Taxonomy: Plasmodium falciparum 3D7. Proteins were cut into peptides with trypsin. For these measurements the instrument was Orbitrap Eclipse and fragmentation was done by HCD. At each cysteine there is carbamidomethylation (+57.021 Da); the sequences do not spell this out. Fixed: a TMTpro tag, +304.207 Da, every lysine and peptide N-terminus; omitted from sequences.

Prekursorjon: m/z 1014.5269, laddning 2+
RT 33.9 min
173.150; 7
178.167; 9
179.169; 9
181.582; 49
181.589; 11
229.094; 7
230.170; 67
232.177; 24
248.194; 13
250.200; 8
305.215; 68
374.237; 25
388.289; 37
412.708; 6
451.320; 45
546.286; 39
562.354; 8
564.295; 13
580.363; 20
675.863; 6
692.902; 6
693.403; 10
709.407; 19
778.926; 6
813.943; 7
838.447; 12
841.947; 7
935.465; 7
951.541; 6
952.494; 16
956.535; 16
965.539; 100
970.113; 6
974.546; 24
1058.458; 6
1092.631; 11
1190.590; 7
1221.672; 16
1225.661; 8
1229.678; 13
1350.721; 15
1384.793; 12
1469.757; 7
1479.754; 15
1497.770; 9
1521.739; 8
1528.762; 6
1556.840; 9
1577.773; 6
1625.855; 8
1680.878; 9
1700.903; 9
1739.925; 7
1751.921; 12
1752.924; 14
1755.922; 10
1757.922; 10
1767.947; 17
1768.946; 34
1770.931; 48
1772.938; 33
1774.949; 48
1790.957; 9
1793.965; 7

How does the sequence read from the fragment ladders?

The precursor's neutral mass is 2027.039 Da, given m/z 1014.5269 and charge 2+.

y series from the C-terminal end, starting value H2O + H+ (19.018):
y1 451.320: +432.302 = K(+304.21)
y2 580.363: +129.043 = E
y3 709.407: +129.044 = E
y4 838.447: +129.040 = E
y5 952.494: +114.047 = N
y6 1384.793: +432.299 = K(+304.21)
y8 1556.840: +172.047 = possibly D + G (order not shown)
Difference between MH+ and the last y ion: 471.21 = S(+79.97) with the terminal +304.21

The steps fix S(+79.97)(172.047 Da)KNEEEK, where a mass stands for residues that they leave open.

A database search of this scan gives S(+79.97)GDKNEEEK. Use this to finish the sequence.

Gap 172.047 -> GD (172.048)
Whole peptide: calculated 2027.039 Da, measured 2027.039.

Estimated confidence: 99%
Ion assignments: y1 (451.32); y2 (580.36); y3 (709.41); y4 (838.45); y5 (952.49); y6 (1384.79); y6(2+) (692.90); y8 (1556.84); y8(2+) (778.93); y2-18 (562.35); y5-17 (935.47); b3-98 (546.29); b5-98 (1092.63); b6-98 (1221.67); b7-98 (1350.72); b7-98(2+) (675.86); b8-98 (1479.75); prec-98(2+) (965.54); intact tag (305.22); y6(2+)+i (693.40)